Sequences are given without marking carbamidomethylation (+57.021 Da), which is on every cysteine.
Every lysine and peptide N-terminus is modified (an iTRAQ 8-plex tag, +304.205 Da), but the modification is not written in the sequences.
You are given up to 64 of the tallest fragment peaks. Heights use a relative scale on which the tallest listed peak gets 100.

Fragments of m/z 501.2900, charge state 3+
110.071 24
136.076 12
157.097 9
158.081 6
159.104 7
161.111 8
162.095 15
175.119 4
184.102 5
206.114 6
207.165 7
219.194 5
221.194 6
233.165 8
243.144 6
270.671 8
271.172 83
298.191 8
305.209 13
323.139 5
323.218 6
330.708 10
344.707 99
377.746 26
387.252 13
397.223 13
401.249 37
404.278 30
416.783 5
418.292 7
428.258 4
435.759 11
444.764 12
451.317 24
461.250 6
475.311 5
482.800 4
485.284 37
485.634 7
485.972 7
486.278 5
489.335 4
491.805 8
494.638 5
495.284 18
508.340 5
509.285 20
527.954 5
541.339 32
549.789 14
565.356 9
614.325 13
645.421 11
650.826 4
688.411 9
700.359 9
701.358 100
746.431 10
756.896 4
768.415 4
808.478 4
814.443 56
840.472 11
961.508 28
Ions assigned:
y1 +R	175.12
y4 +PVN	485.28
y4++	243.14
y5 +Q[Deamidated]	614.33
y6 +S	701.36
y7 +I	814.44
y8 +F	961.51
y9++ +H	549.79
b1 +V	404.28
b2 +H	541.34
b2++	271.17
b3 +F	688.41
b3++	344.71
b4++ +I	401.25
b5++ +S	444.76
b6++ +Q[Deamidated]	509.29
b5-H2O++	435.76
precursor-H2O+++	495.28
imm. H	110.07
Peptide call: VHFISQ[Deamidated]PVNR
Confidence: secure, 99%
Modified residues: deamidation on Q6
Matched intensity: 63%
Cleavages seen: 7 of 9
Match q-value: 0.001
Source protein: Uncharacterized protein (PTTT1_LOCUS54551, A0A8J9X7T0)
Location: 25-34

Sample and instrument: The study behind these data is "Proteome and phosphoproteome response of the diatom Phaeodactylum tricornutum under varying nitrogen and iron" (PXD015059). organism=Phaeodactylum tricornutum. Recorded for this sample: material: cells. The digestion used trypsin. Measured on LTQ Orbitrap Velos.